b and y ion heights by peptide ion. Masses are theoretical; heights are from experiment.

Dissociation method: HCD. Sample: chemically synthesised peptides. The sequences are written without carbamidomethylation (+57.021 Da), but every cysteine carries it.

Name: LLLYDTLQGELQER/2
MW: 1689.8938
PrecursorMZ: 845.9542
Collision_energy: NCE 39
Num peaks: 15
175.119 34 y1+
227.175 100 b2+
304.162 8 y2+
340.259 10 b3+
432.220 10 y3+
545.304 26 y4+
674.347 5 y5+
719.397 1 b6+
731.368 43 y6+
859.427 30 y7+
972.511 18 y8+
1073.559 32 y9+
1188.585 29 y10+
1351.649 23 y11+
1464.733 9 y12+

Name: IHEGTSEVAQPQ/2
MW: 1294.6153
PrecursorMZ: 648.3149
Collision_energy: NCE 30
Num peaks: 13
147.076 15 y1+
244.129 100 y2+
251.150 2 b2+
380.193 3 b3+
427.206 1 b8++
538.262 2 b5+
575.280 1 b11++
591.773 2 y11++
625.294 2 b6+
754.337 7 b7+
853.405 11 b8+
924.442 12 b9+
1052.501 28 b10+

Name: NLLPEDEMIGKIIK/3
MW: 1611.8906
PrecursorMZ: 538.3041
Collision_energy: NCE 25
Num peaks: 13
147.113 3 y1+
228.134 19 b2+
260.197 1 y2+
341.218 14 b3+
558.397 3 y5+
588.321 3 y10++
636.847 100 y11++
671.481 2 y6+
693.389 62 y12++
749.931 2 y13++
802.522 1 y7+
1046.591 3 y9+
1175.634 1 y10+

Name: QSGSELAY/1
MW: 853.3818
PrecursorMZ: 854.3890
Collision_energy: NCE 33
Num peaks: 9
182.081 25 y1+
216.098 62 b2+
253.118 34 y2+
273.119 31 b3+
360.151 41 b4+
366.202 6 y3+
489.194 100 b5+
602.278 44 b6+
673.315 44 b7+

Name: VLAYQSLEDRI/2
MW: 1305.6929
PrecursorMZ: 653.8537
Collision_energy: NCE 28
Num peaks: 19
213.160 100 b2+
284.197 60 b3+
288.203 10 y2+
403.230 12 y3+
430.727 6 y7++
447.260 7 b4+
512.259 11 y8++
532.273 20 y4+
547.777 5 y9++
575.319 5 b5+
588.306 3 b10++
604.320 8 y10++
645.357 19 y5+
662.351 2 b6+
732.389 65 y6+
860.447 49 y7+
1023.511 46 y8+
1094.548 84 y9+
1207.632 6 y10+

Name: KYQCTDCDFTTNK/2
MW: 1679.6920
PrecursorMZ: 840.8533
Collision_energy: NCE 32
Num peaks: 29
147.113 46 y1+
261.156 100 y2+
292.166 43 b2+
362.203 86 y3+
398.668 3 b6++
420.224 43 b3+
463.251 65 y4+
536.197 8 b8++
580.255 14 b4+
609.731 3 b9++
610.320 62 y5+
660.255 14 b10++
681.302 11 b5+
695.274 11 y11++
725.346 19 y6+
776.806 5 y12++
796.329 43 b6+
885.377 51 y7+
956.360 11 b7+
1000.404 30 y8+
1071.387 78 b8+
1101.452 41 y9+
1218.455 32 b9+
1261.482 65 y10+
1319.503 22 b10+
1389.541 30 y11+
1420.551 14 b11+
1534.594 11 b12+
1552.604 41 y12+

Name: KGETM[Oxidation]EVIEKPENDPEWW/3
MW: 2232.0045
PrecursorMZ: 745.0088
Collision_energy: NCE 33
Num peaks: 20
158.087 4 b3++
186.124 3 b2+
205.097 100 y1+
315.166 7 b3+
346.650 4 b6++
391.176 35 y2+
416.214 3 b4+
563.249 7 b5+
617.272 6 y4+
692.292 15 b6+
694.342 5 b12++
751.364 7 b13++
791.360 29 b7+
808.877 37 b14++
857.404 7 b15++
904.444 22 b8+
921.925 35 b16++
1014.965 6 b17++
1033.487 20 b9+
1161.582 11 b10+

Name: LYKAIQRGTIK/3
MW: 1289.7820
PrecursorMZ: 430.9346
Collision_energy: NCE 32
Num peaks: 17
147.113 35 y1+
260.197 7 y2+
277.155 7 b2+
351.716 2 y6++
408.259 11 y7++
418.266 5 y4+
443.777 49 y8++
476.287 4 b4+
507.825 100 y9++
516.303 5 b9++
574.367 6 y5+
589.356 51 y10++
702.426 22 y6+
815.510 35 y7+
886.547 84 y8+
1014.642 3 y9+
1031.600 6 b9+

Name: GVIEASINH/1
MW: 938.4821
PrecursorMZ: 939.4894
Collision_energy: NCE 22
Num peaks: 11
156.077 7 y1+
270.120 100 y2+
383.204 36 y3+
399.224 8 b4+
470.236 56 y4+
541.273 45 y5+
557.293 35 b6+
670.315 16 y6+
670.377 20 b7+
783.400 18 y7+
784.420 41 b8+

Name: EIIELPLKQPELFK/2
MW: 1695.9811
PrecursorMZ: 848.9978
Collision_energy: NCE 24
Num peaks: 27
147.113 7 y1+
243.134 25 b2+
294.181 16 y2+
356.218 16 b3+
407.265 6 y3+
485.261 52 b4+
550.329 9 y9++
598.345 19 b5+
606.871 19 y10++
633.361 17 y5+
645.869 3 b11++
671.392 12 y11++
702.411 2 b12++
727.935 26 y12++
761.419 8 y6+
775.945 2 b13++
784.477 7 y13++
889.514 5 y7+
1002.598 2 y8+
1064.635 11 b9+
1099.651 100 y9+
1212.735 17 y10+
1290.730 6 b11+
1341.778 10 y11+
1403.814 6 b12+
1454.862 3 y12+
1550.883 5 b13+

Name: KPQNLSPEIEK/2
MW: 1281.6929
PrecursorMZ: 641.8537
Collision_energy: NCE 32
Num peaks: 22
147.113 69 y1+
226.155 34 b2+
276.155 62 y2+
354.214 10 b3+
389.239 34 y3+
447.738 10 b8++
468.257 3 b4+
518.282 3 y4+
529.280 3 y9++
568.801 7 b10++
577.806 100 y10++
581.341 21 b5+
615.335 69 y5+
668.373 52 b6+
702.367 45 y6+
815.451 17 y7+
894.468 97 b8+
929.494 45 y8+
1007.552 52 b9+
1057.552 24 y9+
1136.595 41 b10+
1154.605 62 y10+

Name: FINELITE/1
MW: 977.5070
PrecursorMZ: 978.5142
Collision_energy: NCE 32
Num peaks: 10
249.108 11 y2+
261.160 26 b2+
362.192 2 y3+
375.203 40 b3+
475.276 3 y4+
504.245 100 b4+
617.329 35 b5+
718.362 2 y6+
730.413 5 b6+
831.461 1 b7+